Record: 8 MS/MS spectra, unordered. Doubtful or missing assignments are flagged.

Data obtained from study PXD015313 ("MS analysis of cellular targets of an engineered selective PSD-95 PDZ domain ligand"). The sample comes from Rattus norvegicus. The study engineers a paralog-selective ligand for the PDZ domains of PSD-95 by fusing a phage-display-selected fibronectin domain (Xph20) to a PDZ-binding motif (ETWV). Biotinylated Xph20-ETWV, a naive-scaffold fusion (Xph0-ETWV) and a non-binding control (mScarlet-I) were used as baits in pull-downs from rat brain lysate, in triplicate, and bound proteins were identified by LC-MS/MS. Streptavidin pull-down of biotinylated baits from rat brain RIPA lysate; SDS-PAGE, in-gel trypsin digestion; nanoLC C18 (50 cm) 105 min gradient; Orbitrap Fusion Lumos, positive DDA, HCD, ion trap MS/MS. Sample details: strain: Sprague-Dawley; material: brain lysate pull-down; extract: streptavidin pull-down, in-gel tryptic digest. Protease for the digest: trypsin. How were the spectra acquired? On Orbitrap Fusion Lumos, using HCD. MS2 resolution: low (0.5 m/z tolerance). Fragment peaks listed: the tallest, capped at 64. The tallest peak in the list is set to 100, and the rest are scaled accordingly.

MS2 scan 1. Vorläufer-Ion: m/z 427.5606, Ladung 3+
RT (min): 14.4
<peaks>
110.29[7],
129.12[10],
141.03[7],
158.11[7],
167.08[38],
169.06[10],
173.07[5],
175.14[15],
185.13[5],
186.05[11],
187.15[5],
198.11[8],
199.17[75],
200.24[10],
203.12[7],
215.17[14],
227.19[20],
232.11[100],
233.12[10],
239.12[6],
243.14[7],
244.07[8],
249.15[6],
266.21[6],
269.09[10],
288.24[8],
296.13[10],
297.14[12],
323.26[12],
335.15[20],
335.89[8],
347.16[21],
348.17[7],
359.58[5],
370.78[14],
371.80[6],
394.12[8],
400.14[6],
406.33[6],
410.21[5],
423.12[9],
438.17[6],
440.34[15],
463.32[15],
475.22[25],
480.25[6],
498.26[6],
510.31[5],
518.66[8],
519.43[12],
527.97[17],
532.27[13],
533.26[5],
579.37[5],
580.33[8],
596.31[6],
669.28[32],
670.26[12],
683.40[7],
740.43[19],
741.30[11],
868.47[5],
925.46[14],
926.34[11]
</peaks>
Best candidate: IIEGGAAH[Carbamidomethyl]KDGR 0.45 / IIEGGAAHK[Carbamidomethyl]DGR 0.25 / another sequence or form 0.30
Observed mass: 1279.660 Da
Identified fragments (top candidate):
y1-NH3 158.11
y1 175.14
a2 199.17
y2-NH3 215.17
b2 227.19
y2 232.11
y5^2 335.15
y3 347.16
y6^2 370.78
y7^2 406.33
y9^2 463.32
y4 475.22
y10^2 527.97
y5 669.28
y5 iso1 670.26
y6 740.43
y6 iso1 741.30
y8 868.47
y9 925.46

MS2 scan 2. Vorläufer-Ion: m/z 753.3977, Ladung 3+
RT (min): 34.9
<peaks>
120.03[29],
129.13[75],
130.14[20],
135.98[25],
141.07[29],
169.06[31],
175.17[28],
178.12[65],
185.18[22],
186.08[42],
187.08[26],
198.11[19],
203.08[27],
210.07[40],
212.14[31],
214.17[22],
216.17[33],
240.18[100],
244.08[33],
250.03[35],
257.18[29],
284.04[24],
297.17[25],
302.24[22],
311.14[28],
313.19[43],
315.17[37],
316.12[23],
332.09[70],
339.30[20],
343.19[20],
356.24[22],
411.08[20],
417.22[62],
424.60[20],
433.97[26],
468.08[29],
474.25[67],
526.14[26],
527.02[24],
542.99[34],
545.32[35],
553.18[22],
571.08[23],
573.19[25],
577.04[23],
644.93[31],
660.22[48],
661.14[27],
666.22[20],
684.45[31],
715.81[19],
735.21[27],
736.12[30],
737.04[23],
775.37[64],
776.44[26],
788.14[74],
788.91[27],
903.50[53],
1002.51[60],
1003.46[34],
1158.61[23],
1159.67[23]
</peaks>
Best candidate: [Carbamidomethyl]-AKVNTIPGFDGVVKDADEAVR 0.55 / AK[Carbamidomethyl]VNTIPGFDGVVKDADEAVR 0.15 / another sequence or form 0.30
Observed mass: 2257.171 Da
Identified fragments (top candidate):
imm F 120.03
b1 or b2^2 129.13
y1 175.17
b2-NH3 240.18
b2 257.18
b3-NH3 339.30
b6^2 343.19
b3 356.24
y4 474.25
y6 660.22
y6 iso1 661.14
b6 684.45
y7 775.37
y7 iso1 776.44
y15^2 788.14
y8 903.50
y9 1002.51
y9 iso1 1003.46
y11 1158.61

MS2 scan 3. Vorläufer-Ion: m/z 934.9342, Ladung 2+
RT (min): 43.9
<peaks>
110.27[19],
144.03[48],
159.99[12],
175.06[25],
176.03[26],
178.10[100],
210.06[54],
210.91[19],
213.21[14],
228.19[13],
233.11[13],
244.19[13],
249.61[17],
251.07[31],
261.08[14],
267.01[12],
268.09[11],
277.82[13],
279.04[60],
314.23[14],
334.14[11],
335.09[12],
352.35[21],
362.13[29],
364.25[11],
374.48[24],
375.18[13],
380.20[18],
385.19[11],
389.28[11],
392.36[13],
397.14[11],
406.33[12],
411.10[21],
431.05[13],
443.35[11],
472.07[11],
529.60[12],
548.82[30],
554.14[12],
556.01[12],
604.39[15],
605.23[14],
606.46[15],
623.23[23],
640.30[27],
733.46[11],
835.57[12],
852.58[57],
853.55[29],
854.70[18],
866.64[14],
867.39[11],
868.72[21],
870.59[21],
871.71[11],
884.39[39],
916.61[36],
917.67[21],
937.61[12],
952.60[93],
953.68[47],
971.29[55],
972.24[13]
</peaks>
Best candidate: [Formyl]-LHTQDQFSPFSFSSGR 0.80 / another sequence or form 0.20
Observed mass: 1867.854 Da
Identified fragments:
y1 175.06
a2 251.07
b2-H2O 261.08
b2 279.04
b3-H2O 362.13
b3 380.20
b5 623.23
y6 640.30
y8-NH3 867.39
y8 884.39
y9 971.29
y9 iso1 972.24

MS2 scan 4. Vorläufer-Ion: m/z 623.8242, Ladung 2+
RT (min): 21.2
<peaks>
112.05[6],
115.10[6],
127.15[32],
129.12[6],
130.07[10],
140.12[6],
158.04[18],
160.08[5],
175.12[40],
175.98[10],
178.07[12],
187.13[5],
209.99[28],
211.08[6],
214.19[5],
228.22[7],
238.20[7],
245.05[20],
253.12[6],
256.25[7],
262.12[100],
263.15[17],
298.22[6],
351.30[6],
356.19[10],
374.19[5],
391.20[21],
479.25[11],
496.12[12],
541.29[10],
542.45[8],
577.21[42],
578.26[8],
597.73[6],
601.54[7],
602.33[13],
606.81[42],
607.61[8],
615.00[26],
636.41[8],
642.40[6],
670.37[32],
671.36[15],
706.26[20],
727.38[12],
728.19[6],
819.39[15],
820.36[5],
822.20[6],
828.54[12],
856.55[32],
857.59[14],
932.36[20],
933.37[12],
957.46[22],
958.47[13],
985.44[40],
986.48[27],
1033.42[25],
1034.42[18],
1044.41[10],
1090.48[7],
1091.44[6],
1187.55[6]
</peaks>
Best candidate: EK[Carbamidomethyl]LNQEVSSR 0.35 / [Carbamidomethyl]-EKLNQEVSSR 0.20 / E[Carbamidomethyl]KLNQEVSSR 0.10 / another sequence or form 0.35
Observed mass: 1245.634 Da
Identified fragments (top candidate):
y1-NH3 158.04
y1 175.12
y2-NH3 245.05
y2 262.12
b2-NH3 298.22
y5 577.21
y5 iso1 578.26
p-H2O^2 615.00
a5 642.40
b5 670.37
b5 iso1 671.36
y7 819.39
y7 iso1 820.36
y8 932.36
y8 iso1 933.37
a8 957.46
b8 985.44
b8 iso1 986.48

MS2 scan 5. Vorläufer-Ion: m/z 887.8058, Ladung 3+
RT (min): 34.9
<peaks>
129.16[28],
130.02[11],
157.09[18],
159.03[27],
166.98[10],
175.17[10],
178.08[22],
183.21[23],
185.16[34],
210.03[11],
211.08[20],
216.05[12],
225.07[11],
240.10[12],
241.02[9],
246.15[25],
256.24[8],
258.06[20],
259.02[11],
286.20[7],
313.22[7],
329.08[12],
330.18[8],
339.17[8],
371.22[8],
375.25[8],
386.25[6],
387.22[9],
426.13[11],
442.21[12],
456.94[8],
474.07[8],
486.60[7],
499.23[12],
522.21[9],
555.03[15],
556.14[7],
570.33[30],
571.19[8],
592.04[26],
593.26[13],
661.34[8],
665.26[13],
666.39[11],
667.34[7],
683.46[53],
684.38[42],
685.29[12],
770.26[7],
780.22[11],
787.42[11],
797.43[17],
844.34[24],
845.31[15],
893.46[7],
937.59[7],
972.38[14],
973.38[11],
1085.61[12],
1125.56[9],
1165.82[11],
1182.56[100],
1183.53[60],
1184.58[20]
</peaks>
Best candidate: IAAGEKIPLSQEEIPLQGH[Carbamidomethyl]AFEAR 0.90
Mods: carbamidomethylation on H19
Share of listed intensity explained: 49%
Bonds covered: 18 of 23
Protein's organism: Rattus norvegicus
Observed mass: 2660.396 Da
Identified fragments:
a2 or y1-H2O 157.09
y1 175.17
b2 185.16
y2 246.15
b3 256.24
b4 313.22
y3 375.25
b5 442.21
y8^2 486.60
y4 522.21
b11^2 555.03
b6 570.33
b6 iso1 571.19
y5 593.26
b7 683.46
y6-NH3 770.26
y6 787.42
y7 844.34
y7 iso1 845.31
b9 893.46
y8 972.38
y8 iso1 973.38
y9 1085.61
y10 1182.56
y10 iso1 1183.53

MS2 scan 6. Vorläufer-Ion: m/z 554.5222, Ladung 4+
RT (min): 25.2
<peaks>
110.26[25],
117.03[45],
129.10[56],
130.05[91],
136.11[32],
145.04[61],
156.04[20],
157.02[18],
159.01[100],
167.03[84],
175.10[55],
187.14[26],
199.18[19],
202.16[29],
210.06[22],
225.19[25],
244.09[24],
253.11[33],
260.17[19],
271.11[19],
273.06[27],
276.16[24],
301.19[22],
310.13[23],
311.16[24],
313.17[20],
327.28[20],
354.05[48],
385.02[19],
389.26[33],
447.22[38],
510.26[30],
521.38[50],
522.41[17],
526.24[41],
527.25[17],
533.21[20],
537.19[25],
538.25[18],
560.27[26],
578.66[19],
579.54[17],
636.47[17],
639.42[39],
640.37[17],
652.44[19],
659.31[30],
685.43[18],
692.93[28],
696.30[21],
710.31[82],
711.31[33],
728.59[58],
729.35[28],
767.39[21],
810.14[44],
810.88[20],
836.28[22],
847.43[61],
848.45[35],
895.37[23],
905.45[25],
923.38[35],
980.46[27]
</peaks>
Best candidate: SGVTDHYALDDH[Carbamidomethyl]HALHLTR 0.60 / SGVTDHYALDDHH[Carbamidomethyl]ALHLTR 0.10 / another sequence or form 0.30
Observed mass: 2214.060 Da
Identified fragments (top candidate):
a2 117.03
imm Y 136.11
b2 145.04
y1 175.10
b3 244.09
y2 276.16
y3 389.26
y8^2 or b10-H2O^2 521.38
y4 526.24
y4 iso1 527.25
y9^2 or b11-H2O^2 578.66
y10^2 636.47
y5 639.42
y5 iso1 640.37
y11^2 692.93
y6 710.31
y6 iso1 711.31
y12^2 728.59
y13^2 810.14
y7 847.43
y7 iso1 848.45

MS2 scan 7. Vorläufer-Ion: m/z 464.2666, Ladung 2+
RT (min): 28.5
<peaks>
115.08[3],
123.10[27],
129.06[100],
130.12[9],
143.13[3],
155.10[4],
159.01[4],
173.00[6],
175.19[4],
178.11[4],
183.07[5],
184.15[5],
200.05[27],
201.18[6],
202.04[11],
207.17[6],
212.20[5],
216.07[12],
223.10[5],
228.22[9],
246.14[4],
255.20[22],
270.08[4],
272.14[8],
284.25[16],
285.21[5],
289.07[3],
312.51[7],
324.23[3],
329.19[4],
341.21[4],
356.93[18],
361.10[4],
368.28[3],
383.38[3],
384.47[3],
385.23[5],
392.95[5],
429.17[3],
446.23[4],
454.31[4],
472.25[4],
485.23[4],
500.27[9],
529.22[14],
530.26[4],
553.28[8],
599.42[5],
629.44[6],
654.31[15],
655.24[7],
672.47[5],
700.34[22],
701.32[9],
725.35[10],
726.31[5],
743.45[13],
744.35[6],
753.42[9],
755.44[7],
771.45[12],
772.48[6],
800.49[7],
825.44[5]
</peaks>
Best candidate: [Carbamidomethyl]-AVVESLPR 0.75 / another sequence or form 0.25
Observed mass: 926.519 Da
Identified fragments:
b1 129.06
y1 175.19
a2 200.05
b2 228.22
y2-NH3 255.20
y2 272.14
y3-NH3 368.28
y3 385.23
y4-H2O 454.31
y4 472.25
y6 700.34
y6 iso1 701.32
b7 753.42

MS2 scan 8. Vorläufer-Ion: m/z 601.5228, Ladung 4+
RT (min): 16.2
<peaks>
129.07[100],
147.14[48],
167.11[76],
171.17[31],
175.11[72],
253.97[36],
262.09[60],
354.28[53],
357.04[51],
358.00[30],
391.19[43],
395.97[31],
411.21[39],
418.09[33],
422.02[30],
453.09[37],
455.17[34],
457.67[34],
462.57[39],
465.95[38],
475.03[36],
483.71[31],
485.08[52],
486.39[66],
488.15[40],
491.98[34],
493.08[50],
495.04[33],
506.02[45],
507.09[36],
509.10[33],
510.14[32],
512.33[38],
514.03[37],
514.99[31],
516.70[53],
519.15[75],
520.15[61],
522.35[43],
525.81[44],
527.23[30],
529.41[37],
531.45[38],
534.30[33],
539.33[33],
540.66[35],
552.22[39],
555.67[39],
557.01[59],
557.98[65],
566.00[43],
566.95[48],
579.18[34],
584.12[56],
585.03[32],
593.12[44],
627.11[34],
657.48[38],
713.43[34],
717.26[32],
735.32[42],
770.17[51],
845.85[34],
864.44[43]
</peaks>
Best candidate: SSSRGPYESGSGHSSGLGH[Carbamidomethyl]QESR 0.35 / SSSRGPYESGSGH[Carbamidomethyl]SSGLGHQESR 0.30 / another sequence or form 0.35
Observed mass: 2402.062 Da
Identified fragments (top candidate):
a2 147.14
y1 or b2 175.11
y2 or b3 262.09
y3 391.19
b4 or y11^3 418.09
y4 519.15
y5 713.43
b7 735.32
y6 or y15^2 770.17
b18^2 845.85
b8 864.44